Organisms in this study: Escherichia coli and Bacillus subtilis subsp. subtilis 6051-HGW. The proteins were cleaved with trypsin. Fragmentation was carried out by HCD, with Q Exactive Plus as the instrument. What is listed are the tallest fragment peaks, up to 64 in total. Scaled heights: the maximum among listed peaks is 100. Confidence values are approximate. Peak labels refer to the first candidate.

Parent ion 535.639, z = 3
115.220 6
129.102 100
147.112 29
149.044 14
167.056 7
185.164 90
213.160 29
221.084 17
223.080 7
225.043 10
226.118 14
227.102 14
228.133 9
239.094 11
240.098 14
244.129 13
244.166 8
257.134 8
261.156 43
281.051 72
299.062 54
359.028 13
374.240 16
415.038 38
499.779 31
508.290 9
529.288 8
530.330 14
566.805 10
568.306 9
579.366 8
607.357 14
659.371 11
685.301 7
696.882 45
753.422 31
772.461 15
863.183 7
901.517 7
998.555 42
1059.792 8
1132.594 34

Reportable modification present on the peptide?
Negative.

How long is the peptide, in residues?
14 residues.

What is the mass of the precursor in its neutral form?
Result 1603.895 Da; calc: (m/z − 1.00728) × 3.

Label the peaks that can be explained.
- y1, 147.112
- y2, 261.156
- y3, 374.240
- y5, 530.330
- y6, 659.371
- y7, 772.461
- y8, 901.517
- y9, 998.555
- y9++, 499.779
- y10++, 568.306
- y12++, 696.882
- y13++, 753.422
- b2, 213.160
- b5, 607.357
- b10, 1132.594
- b10++, 566.805
- y1-H2O, 129.102
- y2-NH3, 244.129
- b9-H2O++, 529.288
- a2, 185.164
- int PE, 227.102
- int IN, 228.133
- int LKEH, 508.290

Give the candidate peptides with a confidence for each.
VLKEHPELEGVINK
Assignment confidence: 0.99
Competing matches: none

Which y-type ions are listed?
y1, y2, y3, y5, y6, y7, y8, y9, y10, y12 and y13.

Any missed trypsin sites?
1: after K3.